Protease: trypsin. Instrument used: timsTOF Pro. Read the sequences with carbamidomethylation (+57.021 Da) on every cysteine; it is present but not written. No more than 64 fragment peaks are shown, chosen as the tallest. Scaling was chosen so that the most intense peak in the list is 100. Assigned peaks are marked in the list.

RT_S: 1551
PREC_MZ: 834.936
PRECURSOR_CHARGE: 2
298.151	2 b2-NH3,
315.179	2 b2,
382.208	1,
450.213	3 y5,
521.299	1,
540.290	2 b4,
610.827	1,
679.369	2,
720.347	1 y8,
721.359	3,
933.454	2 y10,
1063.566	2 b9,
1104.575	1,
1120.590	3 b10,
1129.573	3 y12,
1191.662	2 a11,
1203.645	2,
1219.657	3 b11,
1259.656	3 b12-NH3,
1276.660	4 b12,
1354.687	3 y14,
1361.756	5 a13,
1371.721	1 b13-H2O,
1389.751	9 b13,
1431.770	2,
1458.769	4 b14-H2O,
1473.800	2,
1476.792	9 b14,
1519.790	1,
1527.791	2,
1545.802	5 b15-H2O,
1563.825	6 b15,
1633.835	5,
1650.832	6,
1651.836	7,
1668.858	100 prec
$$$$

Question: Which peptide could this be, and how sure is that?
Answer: WKPQPVVNNGVGLSSS (prob. 0.99)